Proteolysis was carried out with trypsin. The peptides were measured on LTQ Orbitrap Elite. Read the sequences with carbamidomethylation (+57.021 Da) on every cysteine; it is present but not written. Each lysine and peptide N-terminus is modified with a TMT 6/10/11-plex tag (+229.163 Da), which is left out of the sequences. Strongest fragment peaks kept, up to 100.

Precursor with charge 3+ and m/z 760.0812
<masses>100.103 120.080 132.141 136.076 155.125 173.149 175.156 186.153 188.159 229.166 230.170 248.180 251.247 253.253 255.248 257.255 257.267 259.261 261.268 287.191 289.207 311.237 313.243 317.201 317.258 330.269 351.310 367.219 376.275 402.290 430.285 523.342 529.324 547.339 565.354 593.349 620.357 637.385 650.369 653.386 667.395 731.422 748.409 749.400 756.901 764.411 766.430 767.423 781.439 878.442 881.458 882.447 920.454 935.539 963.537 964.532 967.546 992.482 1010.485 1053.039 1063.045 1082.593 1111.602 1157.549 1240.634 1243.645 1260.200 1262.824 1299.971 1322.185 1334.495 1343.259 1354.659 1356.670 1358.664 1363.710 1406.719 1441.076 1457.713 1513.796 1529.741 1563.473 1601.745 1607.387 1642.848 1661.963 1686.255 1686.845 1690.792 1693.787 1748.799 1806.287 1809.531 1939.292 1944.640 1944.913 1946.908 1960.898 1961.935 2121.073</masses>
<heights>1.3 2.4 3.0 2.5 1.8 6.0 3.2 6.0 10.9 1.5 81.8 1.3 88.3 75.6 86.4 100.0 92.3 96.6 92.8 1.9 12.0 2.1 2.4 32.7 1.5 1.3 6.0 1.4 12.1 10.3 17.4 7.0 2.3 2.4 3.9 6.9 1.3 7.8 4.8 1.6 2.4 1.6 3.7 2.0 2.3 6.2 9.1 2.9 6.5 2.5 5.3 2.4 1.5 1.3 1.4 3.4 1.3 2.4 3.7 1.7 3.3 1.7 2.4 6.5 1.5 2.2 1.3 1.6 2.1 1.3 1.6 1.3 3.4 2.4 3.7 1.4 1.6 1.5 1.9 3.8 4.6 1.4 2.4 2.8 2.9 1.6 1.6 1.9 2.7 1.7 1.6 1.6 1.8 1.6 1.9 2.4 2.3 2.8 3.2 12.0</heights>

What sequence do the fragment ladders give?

A neutral mass of 2277.222 Da follows from the precursor at m/z 760.0812 with charge 3+.

In the y series, reading runs from the C-terminus and begins at water plus a proton (19.018):
y1 376.275: +357.257 = K(+229.16)
y2 523.342: +147.067 = F
y3 637.385: +114.043 = N
y4 766.430: +129.045 = E
y5 881.458: +115.028 = D
y6 1010.485: +129.027 = E
y7 1157.549: +147.064 = F
Remainder from the last y ion to MH+: 1120.68 = residues left unassigned

We read the b series from the N-terminus, starting from a proton (1.007):
b1 317.201: +316.194 = S with the terminal +229.16
b2 430.285: +113.084 = L/I
b3 593.349: +163.064 = Y
b4 650.369: +57.020 = G
b5 764.411: +114.042 = N

Between the cleavages of b 764.411 and y 1157.549, by the precursor mass: 357.28 = K(+229.16)

The peptide SIYGNKFEDENFK is the match, with a theoretical mass of 2277.225 Da. Telling L from I takes more than these masses.

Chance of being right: 99%
Assigned peaks:
376.275,y(1) +K
523.342,y(2) +F
637.385,y(3) +N
766.430,y(4) +E
881.458,y(5) +D
1010.485,y(6) +E
1157.549,y(7) +F
317.201,b(1) +S
430.285,b(2) +I
593.349,b(3) +Y
650.369,b(4) +G
764.411,b(5) +N
756.901,b(9) 2+
878.442,b(11) 2+ +EN
620.357,y(3)-NH3
748.409,y(4)-H2O
749.400,y(4)-NH3
992.482,y(6)-H2O
289.207,a(1)
402.290,a(2)
565.354,a(3)
120.080,Imm-F
136.076,Imm-Y
230.170,tag ion